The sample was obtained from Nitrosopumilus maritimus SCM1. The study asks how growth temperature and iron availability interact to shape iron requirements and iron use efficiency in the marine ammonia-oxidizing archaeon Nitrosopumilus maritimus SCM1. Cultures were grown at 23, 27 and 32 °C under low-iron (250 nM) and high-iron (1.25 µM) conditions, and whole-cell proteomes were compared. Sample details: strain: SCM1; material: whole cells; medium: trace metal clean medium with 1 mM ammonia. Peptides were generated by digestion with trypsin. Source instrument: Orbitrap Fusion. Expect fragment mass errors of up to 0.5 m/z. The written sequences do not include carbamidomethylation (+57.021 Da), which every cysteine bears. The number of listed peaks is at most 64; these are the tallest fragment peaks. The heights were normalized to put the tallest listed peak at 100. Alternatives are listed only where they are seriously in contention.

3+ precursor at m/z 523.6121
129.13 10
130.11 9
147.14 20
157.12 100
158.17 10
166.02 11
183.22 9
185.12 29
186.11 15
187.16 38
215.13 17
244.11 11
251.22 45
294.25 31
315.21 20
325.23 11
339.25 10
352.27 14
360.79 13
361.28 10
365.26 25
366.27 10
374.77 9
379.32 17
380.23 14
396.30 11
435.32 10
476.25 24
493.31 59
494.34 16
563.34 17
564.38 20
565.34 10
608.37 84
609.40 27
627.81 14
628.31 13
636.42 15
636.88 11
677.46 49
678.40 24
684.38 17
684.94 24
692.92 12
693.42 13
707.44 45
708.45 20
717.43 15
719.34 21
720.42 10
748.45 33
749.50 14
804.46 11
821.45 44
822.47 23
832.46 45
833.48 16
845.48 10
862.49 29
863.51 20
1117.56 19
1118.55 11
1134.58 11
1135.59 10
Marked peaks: 147.14: y1, 294.25: y2, 365.26: y3, 183.22: y3^2, 493.31: y4, 608.37: y5, 707.44: y6, 821.45: y7, 1134.58: y10, 636.42: y11^2, 692.92: y12^2, 185.12: b2, 435.32: b4, 563.34: b5, 677.46: b6, 339.25: b6^2, 748.45: b7, 374.77: b7^2, 862.49: b8, 129.13: y1-H2O, 476.25: y4-NH3, 804.46: y7-NH3, 1117.56: y10-NH3, 157.12: a2, 494.34: y4 13C, 609.40: y5 13C, 678.40: b6 13C, 708.45: y6 13C, 822.47: y7 13C, 863.51: b8 13C, 1118.55: y10-NH3 13C, 1135.59: y10 13C
Best candidate: AIIHQNANVDQAFK
Estimated confidence: 99%
Theoretical neutral mass: 1567.8107 Da
Precursor mass error: +2.4 ppm
Explained intensity: 62%
Cleavages seen: 12 of 13
Precursor neutral mass: 1567.814 Da
Order taken from the database: A1-I2